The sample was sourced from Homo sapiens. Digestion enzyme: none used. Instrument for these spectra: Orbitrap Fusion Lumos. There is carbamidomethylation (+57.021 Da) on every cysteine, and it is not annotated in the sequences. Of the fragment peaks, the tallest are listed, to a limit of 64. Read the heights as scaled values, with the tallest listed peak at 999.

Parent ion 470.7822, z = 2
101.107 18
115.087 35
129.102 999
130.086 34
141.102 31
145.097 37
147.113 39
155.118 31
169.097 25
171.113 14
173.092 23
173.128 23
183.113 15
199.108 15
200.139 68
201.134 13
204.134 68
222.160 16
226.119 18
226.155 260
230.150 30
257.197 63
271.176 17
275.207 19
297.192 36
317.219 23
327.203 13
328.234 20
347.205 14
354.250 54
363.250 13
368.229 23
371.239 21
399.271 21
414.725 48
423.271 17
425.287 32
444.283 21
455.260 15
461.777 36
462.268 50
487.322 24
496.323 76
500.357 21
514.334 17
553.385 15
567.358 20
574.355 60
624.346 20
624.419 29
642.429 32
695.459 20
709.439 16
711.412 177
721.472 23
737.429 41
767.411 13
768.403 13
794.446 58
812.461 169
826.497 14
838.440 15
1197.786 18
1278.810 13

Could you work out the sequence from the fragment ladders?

Precursor m/z = 470.7822, charge = 2+, neutral mass = 939.550 Da.

With water plus a proton (19.018) as the starting point, the y ladder from the C-terminus reads:
y1 147.113: +128.095 = K
y2 204.134: +57.021 = G
y3 317.219: +113.085 = L/I
y5 487.322: +170.103 = a gap, perhaps A + V, or G + L/I
y6 574.355: +87.033 = S
y7 711.412: +137.057 = H
y8 812.461: +101.049 = T
From the final y ion to the full peptide (MH+): 128.10 = K

b-ion ladder, read starting at the N-terminus, from a single proton (1.007):
b2 230.150: +229.143 = a gap, perhaps K + T
b ion 624.346: +394.196 = unidentified residues
b ion 737.429: +113.083 = L/I
b ion 794.446: +57.017 = G
Delta (MH+ - H2O - last b): 128.10 = K

Partial sequence: KTHS[gap 170.103]LGK. Read L as L or I.

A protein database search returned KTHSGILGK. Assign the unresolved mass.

GI accounts for the 170.103 gap (calc. 170.106).
Calculated mass 939.550 Da; observed 939.550 Da.

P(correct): 99%
Fragment matches: 101.107 (a(1)) | 129.102 (y(1)-H2O) | 130.086 (y(1)-NH3) | 147.113 (y(1)) | 204.134 (y(2)) | 230.150 (b(2)) | 317.219 (y(3)) | 347.205 (y(7)-H2O++) | 461.777 (p-H2O++) | 462.268 (p-NH3++) | 487.322 (y(5)) | 574.355 (y(6)) | 624.346 (b(6)) | 709.439 (a(7)) | 711.412 (y(7)) | 737.429 (b(7)) | 794.446 (b(8)) | 812.461 (y(8))